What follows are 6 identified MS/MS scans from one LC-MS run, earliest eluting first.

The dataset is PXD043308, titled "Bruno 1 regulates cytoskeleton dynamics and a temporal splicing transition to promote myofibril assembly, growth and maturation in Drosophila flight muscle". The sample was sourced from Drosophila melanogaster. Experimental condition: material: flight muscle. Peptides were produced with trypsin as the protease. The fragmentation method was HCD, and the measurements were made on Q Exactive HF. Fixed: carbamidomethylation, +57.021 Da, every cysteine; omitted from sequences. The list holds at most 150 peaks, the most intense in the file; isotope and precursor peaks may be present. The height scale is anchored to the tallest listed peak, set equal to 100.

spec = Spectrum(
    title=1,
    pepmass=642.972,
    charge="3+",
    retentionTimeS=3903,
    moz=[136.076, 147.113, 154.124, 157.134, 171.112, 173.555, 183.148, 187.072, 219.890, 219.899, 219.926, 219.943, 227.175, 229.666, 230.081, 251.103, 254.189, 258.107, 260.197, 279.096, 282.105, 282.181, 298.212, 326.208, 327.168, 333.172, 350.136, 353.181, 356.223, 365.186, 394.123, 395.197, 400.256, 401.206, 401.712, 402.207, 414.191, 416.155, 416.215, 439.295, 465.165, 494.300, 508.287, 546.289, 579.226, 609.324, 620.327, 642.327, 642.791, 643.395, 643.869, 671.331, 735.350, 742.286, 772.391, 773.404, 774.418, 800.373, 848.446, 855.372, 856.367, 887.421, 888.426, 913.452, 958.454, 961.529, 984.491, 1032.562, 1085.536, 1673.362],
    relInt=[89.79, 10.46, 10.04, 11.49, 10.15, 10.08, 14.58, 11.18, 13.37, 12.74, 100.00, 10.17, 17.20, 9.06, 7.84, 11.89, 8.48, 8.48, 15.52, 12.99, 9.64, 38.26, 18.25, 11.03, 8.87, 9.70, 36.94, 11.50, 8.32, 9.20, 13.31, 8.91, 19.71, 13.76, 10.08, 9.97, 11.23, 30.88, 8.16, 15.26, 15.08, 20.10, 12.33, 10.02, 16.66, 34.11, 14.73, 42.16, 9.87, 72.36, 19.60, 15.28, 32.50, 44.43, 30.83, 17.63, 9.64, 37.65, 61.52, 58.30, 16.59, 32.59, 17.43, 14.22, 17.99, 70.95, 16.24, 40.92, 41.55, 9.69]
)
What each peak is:
immonium Y: 136.076
y1: 147.113
a2: 251.103
y2: 260.197
b2: 279.096
int. LLA: 298.212
int. ADY: 350.136
int. DYD: 394.123
b3: 416.155
int. ADYD: 465.165
y4: 494.300
b4: 579.226
y5: 609.324
b5: 742.286
y6: 772.391
b6: 855.372
y7: 887.421
y7 isotope: 888.426
y8: 958.454
Suggested sequence: YDHYYLLADYDAYIK selected as M+1
Certainty: 99%
Mods: none
Chemical formula: C93H124N18O27
Bond coverage: 12 of 14
Protein: Glycogen phosphorylase (Glyp, Q9XTL9)
Residues the ladder does not order: Y1-D2, A12-Y13

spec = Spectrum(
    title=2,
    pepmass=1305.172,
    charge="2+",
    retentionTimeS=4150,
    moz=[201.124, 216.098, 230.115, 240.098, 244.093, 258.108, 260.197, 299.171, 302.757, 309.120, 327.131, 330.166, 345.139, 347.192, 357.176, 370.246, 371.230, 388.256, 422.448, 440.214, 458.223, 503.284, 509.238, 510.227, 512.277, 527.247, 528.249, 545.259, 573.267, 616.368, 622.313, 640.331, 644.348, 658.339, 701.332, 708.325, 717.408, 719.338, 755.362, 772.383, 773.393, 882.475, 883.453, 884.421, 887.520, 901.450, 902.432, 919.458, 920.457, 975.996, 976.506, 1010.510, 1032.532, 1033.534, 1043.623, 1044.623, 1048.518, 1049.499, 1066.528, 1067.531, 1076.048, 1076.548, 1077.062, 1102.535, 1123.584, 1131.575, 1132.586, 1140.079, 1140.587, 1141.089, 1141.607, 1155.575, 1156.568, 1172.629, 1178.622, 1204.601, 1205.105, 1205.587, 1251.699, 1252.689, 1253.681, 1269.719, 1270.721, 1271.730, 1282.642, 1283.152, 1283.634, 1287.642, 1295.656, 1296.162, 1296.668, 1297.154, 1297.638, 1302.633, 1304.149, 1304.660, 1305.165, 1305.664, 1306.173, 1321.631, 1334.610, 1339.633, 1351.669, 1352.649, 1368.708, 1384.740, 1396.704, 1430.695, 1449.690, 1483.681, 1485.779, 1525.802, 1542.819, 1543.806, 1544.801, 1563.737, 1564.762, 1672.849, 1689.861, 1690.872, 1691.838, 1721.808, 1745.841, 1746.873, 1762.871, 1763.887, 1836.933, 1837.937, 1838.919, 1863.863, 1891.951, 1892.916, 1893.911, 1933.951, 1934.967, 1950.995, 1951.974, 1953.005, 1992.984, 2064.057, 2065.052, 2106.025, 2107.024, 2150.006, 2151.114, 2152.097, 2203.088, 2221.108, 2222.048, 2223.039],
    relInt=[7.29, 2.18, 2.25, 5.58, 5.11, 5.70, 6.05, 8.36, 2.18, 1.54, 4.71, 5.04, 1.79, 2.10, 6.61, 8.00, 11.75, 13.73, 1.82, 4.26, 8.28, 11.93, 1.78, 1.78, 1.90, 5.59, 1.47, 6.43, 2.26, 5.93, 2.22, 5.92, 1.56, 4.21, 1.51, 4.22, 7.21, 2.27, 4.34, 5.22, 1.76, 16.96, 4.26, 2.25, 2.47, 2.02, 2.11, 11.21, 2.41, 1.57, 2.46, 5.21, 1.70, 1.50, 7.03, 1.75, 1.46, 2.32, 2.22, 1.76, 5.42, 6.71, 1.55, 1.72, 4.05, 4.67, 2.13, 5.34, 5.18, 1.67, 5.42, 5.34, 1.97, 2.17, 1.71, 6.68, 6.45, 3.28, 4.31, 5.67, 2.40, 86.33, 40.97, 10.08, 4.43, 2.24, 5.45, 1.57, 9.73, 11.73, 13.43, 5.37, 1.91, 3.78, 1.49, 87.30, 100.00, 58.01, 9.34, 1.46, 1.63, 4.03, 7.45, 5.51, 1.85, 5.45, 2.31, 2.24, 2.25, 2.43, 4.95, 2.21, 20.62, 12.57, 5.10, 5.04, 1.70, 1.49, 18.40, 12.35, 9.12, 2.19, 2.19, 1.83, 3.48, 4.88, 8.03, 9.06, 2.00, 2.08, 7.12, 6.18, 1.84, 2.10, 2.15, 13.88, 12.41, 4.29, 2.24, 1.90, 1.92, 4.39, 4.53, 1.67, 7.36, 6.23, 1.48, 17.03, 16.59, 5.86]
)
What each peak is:
b2: 201.124
int. QS: 216.098
int. EQ-28: 230.115
int. EQ-18: 240.098
int. DQ: 244.093
int. EQ: 258.108
y2: 260.197
int. EQS-18: 327.131
b3: 330.166
int. EQS: 345.139
int. VEQ: 357.176
y3-18: 370.246
y3-17: 371.230
y3: 388.256
b4-18: 440.214
b4: 458.223
y4: 503.284
b5-18: 527.247
b5-18 isotope: 528.249
b5: 545.259
y5: 616.368
b6-18: 640.331
b6: 658.339
y6: 717.408
b7-17: 755.362
b7: 772.383
b7 isotope: 773.393
y8: 887.520
b8-18: 901.450
b8-17: 902.432
b8: 919.458
b8 isotope: 920.457
y17(2+): 975.996
y17(2+) isotope: 976.506
y18(2+): 1032.532
y9: 1043.623
y9 isotope: 1044.623
b9-18: 1048.518
b9-17: 1049.499
b9: 1066.528
b9 isotope: 1067.531
y19(2+): 1076.048
y19(2+) isotope: 1076.548
b20-17(2+): 1102.535
y20-17(2+): 1131.575
y20(2+): 1140.079
y20(2+) isotope: 1140.587
y20(2+) 2nd isotope: 1141.089
y21(2+): 1204.601
y21(2+) isotope: 1205.105
y11-18: 1251.699
y11-17: 1252.689
y11: 1269.719
y11 isotope: 1270.721
y11 2nd isotope: 1271.730
parent-18(2+): 1295.656
parent-18(2+) isotope: 1296.162
parent-18(2+) 2nd isotope: 1296.668
parent(2+): 1304.660
parent(2+) isotope: 1305.165
parent(2+) 2nd isotope: 1305.664
parent(2+) 3rd isotope: 1306.173
b12-18: 1321.631
b12: 1339.633
y12: 1384.740
y13: 1485.779
y14-17: 1525.802
y14: 1542.819
y15-17: 1672.849
y15: 1689.861
y15 isotope: 1690.872
b15: 1721.808
y16: 1836.933
y16 isotope: 1837.937
b17: 1891.951
y17-17: 1933.951
y17-17 isotope: 1934.967
y17: 1950.995
b18: 1992.984
y18: 2064.057
y18 isotope: 2065.052
b19: 2106.025
b19 isotope: 2107.024
y19: 2151.114
b20-18: 2203.088
b20: 2221.108
Suggested sequence: TVEQSLNFFGTDPERGLTLDQIK selected as M+1
Certainty: 99%
Mods: none
Chemical formula: C115H182N30O39
Bond coverage: 18 of 22
Protein: Calcium-transporting ATPase sarcoplasmic/endoplasmic reticulum type (SERCA, P22700)
Residues the ladder does not order: T1-V2, P13-E14, G16-L17, I22-K23

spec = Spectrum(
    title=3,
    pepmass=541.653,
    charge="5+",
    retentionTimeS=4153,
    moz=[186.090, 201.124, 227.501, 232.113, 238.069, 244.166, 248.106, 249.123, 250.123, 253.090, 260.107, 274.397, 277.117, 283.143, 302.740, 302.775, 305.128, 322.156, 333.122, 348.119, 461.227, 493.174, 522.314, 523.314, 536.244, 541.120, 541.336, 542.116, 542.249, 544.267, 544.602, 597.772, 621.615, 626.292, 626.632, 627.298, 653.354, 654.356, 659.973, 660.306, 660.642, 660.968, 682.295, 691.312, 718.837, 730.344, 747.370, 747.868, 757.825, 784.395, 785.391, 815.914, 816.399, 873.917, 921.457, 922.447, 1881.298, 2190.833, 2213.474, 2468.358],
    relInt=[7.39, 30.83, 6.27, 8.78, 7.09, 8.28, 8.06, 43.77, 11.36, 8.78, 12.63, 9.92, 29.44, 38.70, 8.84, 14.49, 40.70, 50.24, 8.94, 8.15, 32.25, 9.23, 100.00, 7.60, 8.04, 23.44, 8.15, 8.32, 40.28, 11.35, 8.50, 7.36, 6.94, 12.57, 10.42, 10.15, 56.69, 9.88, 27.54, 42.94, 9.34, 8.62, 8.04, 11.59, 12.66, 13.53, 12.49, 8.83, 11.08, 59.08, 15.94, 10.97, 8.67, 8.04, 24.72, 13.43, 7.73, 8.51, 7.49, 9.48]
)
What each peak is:
int. VT: 201.124
int. FE-28: 249.123
int. FE-28 isotope: 250.123
int. FE: 277.117
a2: 322.156
int. TMD: 348.119
y7(2+): 461.227
y4: 522.314
y4 isotope: 523.314
y13(3+): 544.267
y13(3+) isotope: 544.602
y15(3+): 626.292
y15(3+) isotope: 626.632
y5: 653.354
y5 isotope: 654.356
y16(3+): 659.973
y16(3+) isotope: 660.306
y16(3+) 2nd isotope: 660.642
y12(2+): 747.370
y12(2+) isotope: 747.868
y6: 784.395
y6 isotope: 785.391
y7: 921.457
Suggested sequence: WYFEVTMDHIEQTTHMMPHLR selected as M+2
Certainty: 90%
Mods: none
Chemical formula: C121H176N32O33S3
Bond coverage: 8 of 20
Protein: Ryanodine receptor (RyR, Q24498)
Residues the ladder does not order: W1-V5, M7-D8, I10-T14, P18-R21

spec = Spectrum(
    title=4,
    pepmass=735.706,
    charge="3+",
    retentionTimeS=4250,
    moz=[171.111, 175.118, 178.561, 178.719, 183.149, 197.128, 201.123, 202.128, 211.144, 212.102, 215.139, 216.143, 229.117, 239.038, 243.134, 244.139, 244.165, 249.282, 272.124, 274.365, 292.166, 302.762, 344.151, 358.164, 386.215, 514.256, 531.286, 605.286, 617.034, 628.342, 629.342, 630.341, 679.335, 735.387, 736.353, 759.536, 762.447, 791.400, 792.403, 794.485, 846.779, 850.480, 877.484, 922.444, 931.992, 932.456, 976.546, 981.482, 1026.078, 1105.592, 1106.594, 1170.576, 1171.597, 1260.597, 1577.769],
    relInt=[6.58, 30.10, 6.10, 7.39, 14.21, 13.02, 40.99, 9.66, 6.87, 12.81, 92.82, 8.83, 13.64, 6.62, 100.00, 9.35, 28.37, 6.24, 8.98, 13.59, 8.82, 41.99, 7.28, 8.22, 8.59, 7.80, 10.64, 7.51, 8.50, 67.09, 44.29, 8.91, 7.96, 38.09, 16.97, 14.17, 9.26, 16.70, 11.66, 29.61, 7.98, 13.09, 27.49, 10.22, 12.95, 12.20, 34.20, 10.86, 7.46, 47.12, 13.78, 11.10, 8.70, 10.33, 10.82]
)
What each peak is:
int. EV-28: 201.123
int. EV-28 isotope: 202.128
a2: 215.139
a2 isotope: 216.143
int. EV: 229.117
b2: 243.134
b2 isotope: 244.139
y2: 244.165
int. VGD: 272.124
int. YK: 292.166
int. DLE: 358.164
b5: 514.256
y6: 762.447
y7: 877.484
y8: 976.546
y17(2+): 981.482
y9: 1105.592
y9 isotope: 1106.594
y13: 1577.769
Suggested sequence: LEVGDLEDDIEVDLNYKPK selected as M+1
Certainty: 90%
Mods: none
Chemical formula: C97H154N22O36
Bond coverage: 8 of 18
Residues the ladder does not order: L1-E2, V3-D5, E7-I10, L14-K17, P18-K19

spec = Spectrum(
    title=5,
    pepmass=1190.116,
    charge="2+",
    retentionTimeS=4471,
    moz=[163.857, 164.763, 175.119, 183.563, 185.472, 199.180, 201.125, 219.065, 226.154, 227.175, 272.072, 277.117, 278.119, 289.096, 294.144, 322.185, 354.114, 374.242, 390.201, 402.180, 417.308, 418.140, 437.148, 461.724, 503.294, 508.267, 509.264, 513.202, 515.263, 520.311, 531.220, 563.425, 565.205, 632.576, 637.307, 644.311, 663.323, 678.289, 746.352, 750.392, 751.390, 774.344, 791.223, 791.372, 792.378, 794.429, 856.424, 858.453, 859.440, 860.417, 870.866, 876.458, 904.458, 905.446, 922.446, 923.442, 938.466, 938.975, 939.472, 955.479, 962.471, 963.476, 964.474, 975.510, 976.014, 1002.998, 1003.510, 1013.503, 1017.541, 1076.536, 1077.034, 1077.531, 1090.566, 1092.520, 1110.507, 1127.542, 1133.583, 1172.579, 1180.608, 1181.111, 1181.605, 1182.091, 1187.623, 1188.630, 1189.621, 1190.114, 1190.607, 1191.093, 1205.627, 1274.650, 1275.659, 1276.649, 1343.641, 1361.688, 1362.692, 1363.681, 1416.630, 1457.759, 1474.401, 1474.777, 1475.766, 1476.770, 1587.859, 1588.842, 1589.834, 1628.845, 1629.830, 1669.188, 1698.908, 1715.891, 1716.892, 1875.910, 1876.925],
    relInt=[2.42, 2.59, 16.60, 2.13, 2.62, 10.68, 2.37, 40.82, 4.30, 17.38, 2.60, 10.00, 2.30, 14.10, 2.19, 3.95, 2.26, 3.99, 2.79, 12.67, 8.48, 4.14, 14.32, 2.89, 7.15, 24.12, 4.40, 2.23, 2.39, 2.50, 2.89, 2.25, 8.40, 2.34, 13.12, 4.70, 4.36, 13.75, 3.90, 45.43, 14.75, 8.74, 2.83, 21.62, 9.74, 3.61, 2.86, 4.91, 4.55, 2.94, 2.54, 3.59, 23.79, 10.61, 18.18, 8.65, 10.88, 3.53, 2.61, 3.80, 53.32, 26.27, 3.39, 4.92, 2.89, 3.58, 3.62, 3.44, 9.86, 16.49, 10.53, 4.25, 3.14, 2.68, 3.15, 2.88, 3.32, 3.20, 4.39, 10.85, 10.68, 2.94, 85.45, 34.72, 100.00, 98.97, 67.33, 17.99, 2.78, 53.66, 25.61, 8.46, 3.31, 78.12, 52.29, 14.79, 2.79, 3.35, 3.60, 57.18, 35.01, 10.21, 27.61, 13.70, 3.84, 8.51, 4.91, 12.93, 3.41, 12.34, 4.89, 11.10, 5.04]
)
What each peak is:
y1: 175.119
a2: 199.180
int. LS: 201.125
int. PK: 226.154
b2: 227.175
int. FE: 277.117
int. FE isotope: 278.119
int. CQ: 289.096
y2: 322.185
b3: 374.242
int. IFE: 390.201
int. CQL: 402.180
int. ECQ: 418.140
int. FEC: 437.148
b4: 503.294
y3: 508.267
int. CQLL: 515.263
int. ECQL: 531.220
int. FECQ: 565.205
y4: 637.307
b5: 663.323
y5: 750.392
y5 isotope: 751.390
b6-17: 774.344
b6: 791.372
b6 isotope: 792.378
y13(2+): 794.429
y14(2+): 858.453
a7: 876.458
b7: 904.458
y15(2+): 938.466
y15(2+) isotope: 938.975
y15(2+) 2nd isotope: 939.472
y7: 962.471
y7 isotope: 963.476
y7 2nd isotope: 964.474
y16(2+): 1002.998
b8: 1017.541
y17(2+): 1076.536
y17(2+) isotope: 1077.034
y17(2+) 2nd isotope: 1077.531
y8: 1090.566
parent-18(2+): 1180.608
parent-17(2+): 1181.111
parent-17(2+) isotope: 1181.605
y9: 1187.623
y9 isotope: 1188.630
y10: 1274.650
y10 isotope: 1275.659
y11: 1361.688
y11 isotope: 1362.692
y12-17: 1457.759
y12: 1474.777
y13: 1587.859
b14: 1628.845
y14-17: 1698.908
y14: 1715.891
y14 isotope: 1716.892
y15: 1875.910
y15 isotope: 1876.925
Suggested sequence: LIFECQLLSSPKPDIEWFR selected as M+1
Certainty: 99%
Mods: only the fixed ones
Chemical formula: C111H168N26O30S
Bond coverage: 16 of 18
Residues the ladder does not order: P13-D14

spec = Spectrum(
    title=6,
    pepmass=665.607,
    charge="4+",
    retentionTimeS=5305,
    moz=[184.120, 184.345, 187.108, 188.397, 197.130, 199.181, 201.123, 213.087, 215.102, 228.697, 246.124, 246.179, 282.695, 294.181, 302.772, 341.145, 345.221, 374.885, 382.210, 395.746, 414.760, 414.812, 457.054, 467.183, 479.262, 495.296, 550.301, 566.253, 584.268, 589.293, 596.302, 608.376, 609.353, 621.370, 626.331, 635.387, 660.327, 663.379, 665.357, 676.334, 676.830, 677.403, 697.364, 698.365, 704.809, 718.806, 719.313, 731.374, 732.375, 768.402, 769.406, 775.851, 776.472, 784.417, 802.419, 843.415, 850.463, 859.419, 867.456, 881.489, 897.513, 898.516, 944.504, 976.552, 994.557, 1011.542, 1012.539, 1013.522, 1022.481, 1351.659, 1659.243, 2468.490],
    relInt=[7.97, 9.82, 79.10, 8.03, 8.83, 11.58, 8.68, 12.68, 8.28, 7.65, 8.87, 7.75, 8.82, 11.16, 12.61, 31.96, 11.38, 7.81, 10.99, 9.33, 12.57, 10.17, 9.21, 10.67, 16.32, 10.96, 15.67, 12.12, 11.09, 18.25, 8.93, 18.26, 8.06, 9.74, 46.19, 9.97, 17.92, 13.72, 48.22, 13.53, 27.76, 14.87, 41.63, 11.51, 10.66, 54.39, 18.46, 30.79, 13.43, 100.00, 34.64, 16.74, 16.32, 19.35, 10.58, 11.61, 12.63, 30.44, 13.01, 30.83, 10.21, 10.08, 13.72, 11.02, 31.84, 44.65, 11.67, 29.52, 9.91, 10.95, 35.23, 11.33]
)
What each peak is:
a2: 187.108
b2: 215.102
y2: 294.181
int. PDQ: 341.145
int. PVGQ: 382.210
y4: 479.262
int. PDQGSV: 584.268
b6: 596.302
int. PVGQLL: 608.376
y5: 626.331
parent(4+): 665.357
y13(2+): 676.334
y13(2+) isotope: 676.830
y6: 697.364
y6 isotope: 698.365
y7: 768.402
y7 isotope: 769.406
y13: 1351.659
Suggested sequence: DVPVGQLLCIIVPDQGSVAAFANFK selected as M+1
Certainty: 90%
Mods: only the fixed ones
Chemical formula: C121H192N30O35S
Bond coverage: 8 of 24
Protein: dihydrolipoyllysine-residue acetyltransferase (Dlat, Q9VM14)
Residues the ladder does not order: D1-V2, P3-Q6, L7-V12, P13-V18, A22-N23, F24-K25